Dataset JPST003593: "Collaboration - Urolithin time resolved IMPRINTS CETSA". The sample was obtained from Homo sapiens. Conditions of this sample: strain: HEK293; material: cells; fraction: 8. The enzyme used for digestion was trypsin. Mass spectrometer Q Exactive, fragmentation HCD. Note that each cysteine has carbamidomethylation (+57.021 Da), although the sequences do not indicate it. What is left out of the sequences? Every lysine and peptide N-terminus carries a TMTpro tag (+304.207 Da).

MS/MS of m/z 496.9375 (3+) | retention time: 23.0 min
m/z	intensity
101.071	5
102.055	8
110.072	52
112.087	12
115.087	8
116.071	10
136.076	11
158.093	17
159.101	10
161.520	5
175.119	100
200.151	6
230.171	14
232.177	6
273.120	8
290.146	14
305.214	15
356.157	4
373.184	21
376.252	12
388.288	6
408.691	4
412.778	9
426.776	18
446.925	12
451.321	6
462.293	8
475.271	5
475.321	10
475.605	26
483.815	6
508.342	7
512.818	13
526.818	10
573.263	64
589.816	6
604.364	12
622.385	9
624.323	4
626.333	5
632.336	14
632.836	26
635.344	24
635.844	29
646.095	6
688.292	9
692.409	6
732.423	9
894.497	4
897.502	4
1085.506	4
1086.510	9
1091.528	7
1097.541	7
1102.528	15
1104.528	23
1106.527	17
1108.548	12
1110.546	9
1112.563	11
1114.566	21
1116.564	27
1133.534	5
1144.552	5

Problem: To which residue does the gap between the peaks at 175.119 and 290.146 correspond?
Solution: gap=115.027; residue=aspartate (D); residue mass=115.027

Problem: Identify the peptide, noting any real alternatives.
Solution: KDAEM[+15.9949]DR, probability 99%

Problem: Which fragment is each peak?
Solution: imm(E) 102.055 | imm(R-NH3) 112.087 | y1-NH3 158.093 | y1 175.119 | y2-NH3 273.120 | y2 290.146 | whole tag 305.214 | y3-CH4SO 373.184 | b2²⁺ 426.776 | b3²⁺ 462.293 | prec-CH4SO³⁺ 475.605 | b4²⁺ 526.818 | y5-CH4SO 573.263 | y6-CH4SO 688.292